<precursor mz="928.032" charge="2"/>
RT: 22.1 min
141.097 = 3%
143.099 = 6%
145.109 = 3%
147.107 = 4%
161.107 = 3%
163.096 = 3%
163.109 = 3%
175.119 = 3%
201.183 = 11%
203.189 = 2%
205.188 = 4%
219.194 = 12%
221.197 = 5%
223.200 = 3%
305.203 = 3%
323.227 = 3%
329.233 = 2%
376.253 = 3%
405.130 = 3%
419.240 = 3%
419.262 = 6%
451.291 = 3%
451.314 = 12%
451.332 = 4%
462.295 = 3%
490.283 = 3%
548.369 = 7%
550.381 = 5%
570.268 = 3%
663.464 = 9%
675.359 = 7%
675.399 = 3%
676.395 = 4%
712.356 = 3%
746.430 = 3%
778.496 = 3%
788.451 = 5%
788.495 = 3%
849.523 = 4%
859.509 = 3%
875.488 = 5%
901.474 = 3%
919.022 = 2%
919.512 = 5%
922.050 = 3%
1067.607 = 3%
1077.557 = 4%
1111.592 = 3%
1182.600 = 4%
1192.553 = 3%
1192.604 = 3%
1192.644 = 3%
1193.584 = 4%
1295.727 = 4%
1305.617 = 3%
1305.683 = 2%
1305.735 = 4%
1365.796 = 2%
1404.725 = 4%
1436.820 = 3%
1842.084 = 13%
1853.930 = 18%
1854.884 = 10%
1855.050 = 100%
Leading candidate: [iTRAQ8plex]-NAGQLSMADIVK[iTRAQ8plex]
Confidence: 99%
Modified residues: an iTRAQ 8-plex tag on the N-terminus and an iTRAQ 8-plex tag on K12
Calculated mass: 1854.0494 Da
Share of listed intensity explained: 48%
Bonds covered: 9 of 11
Neutral mass: 1854.049 Da
Residues whose order the peaks leave open: G3-L5
Labelled peaks: 451.314 y1; 550.381 y2; 663.464 y3; 778.496 y4; 849.523 y5; 1067.607 y7; 1365.796 y10; 1436.820 y11; 419.262 b1; 490.283 b2; 788.451 b5; 875.488 b6; 1077.557 b8; 1192.604 b9; 1305.683 b10; 1404.725 b11; 462.295 a2; 919.022 p-H2O^2; 919.512 p-NH3^2; 1855.050 p

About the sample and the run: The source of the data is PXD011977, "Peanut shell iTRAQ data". The sample material stems from Arachis hypogaea. Sample conditions: run type: fraction series; material: shell; extract: high-pH reversed-phase peptide fraction; itraq channels: mixed treatment conditions. Digestion: trypsin. Data acquired on TripleTOF 5600.